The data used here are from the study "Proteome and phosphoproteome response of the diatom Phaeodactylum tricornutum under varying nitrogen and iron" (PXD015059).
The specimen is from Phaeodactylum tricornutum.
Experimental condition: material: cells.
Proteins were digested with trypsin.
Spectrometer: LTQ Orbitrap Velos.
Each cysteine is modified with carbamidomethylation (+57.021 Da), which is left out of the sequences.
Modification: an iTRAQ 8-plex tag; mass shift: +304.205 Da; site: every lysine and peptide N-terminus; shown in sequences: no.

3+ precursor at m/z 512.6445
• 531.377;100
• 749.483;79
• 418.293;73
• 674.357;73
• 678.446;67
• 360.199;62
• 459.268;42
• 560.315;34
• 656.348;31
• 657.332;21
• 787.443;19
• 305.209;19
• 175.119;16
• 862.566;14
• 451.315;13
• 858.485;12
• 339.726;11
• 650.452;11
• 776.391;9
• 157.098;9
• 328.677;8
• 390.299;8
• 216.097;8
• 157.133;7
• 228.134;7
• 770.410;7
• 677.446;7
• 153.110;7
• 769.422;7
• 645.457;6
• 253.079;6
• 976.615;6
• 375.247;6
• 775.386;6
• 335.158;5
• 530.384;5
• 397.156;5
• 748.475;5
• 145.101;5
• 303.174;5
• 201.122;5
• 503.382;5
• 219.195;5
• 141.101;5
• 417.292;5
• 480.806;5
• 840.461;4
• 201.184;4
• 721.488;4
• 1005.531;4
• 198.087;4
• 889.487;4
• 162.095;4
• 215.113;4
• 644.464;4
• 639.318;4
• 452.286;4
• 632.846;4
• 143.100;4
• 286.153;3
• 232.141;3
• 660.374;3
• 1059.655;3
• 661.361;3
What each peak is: 175.119: y1 +R, 232.141: y2 +G, 303.174: y3 +A, 360.199: y4 +G, 459.268: y5 +V, 560.315: y6 +T, 674.357: y7 +N, 787.443: y8 +I, 858.485: y9 +A, 1005.531: y10 +F, 418.293: b1 +I, 531.377: b2 +L, 678.446: b3 +F, 749.483: b4 +A, 862.566: b5 +I, 976.615: b6 +N, 215.113: y2-NH3, 286.153: y3-NH3, 656.348: y7-H2O, 657.332: y7-NH3, 328.677: y7-H2O++, 769.422: y8-H2O, 770.410: y8-NH3, 840.461: y9-H2O, 1059.655: b7-H2O, 390.299: a1, 503.382: a2, 650.452: a3, 721.488: a4, 157.098: VG internal, 198.087: NT-H2O internal, 201.122: TV internal, 216.097: NT internal, 228.134: IN internal
Sequence: ILFAINTVGAGR
P(correct): 99%
Precursor error: -1.4 ppm
Explained intensity: 81%
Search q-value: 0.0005
From protein: Uncharacterized protein (PTTT1_LOCUS9146, A0A8J9T0D8)
Protein positions: 96-107
Measured neutral mass: 1534.912 Da
Order not fixed by the main ion series: none